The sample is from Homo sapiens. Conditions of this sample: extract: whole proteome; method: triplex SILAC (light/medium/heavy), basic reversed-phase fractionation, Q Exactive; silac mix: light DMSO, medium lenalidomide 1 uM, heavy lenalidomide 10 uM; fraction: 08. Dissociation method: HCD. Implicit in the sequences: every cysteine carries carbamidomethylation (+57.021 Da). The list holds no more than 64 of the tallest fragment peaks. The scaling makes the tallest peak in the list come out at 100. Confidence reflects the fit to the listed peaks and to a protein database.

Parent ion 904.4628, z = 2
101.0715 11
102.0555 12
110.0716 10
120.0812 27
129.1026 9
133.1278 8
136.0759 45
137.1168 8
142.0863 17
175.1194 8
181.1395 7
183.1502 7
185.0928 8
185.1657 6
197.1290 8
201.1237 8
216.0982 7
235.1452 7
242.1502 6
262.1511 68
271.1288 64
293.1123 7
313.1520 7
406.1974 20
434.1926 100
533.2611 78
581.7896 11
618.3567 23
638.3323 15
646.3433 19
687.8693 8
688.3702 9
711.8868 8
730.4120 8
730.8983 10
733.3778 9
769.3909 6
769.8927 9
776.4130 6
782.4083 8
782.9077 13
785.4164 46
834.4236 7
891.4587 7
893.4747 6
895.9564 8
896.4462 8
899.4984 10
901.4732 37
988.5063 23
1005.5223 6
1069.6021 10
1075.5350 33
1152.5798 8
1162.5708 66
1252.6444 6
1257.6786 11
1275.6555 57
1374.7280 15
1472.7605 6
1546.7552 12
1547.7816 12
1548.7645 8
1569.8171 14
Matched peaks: {"y1 +R": 175.1194, "y2 +S": 262.1511, "y5 +KLD": 618.3567, "y8 +PAD": 901.4732, "y9 +S": 988.5063, "y11 +SS": 1162.5708, "y11^2": 581.7896, "y12 +L": 1275.6555, "y12^2": 638.3323, "y13 +V": 1374.7280, "y13^2": 687.8693, "y14^2 +Y": 769.3909, "b1 +(+42.01)-V": 142.0863, "b2 +E": 271.1288, "b3 +Y": 434.1926, "b4 +V": 533.2611, "b5 +L": 646.3433, "b6 +S": 733.3778, "b10": 1075.5350, "b14": 1546.7552, "a3": 406.1974, "int SP": 185.0928, "int LS": 201.1237, "int EY": 293.1123, "imm E": 102.0555, "imm Y": 136.0759, "y13^2+i": 688.3702, "y14^2+i": 769.8927}
Call: (+42.01)-VEYVLSSSPADKLDSR (prob. 0.99)
Chemical formula: C78H126N20O29; Precursor error: +6.1 ppm; Share of listed intensity explained: 69%; Cleavages seen: 12 of 15; Organism: Homo sapiens; Measured neutral mass: 1806.911 Da; Order not shown by the fragments: P9-A10, K12-D14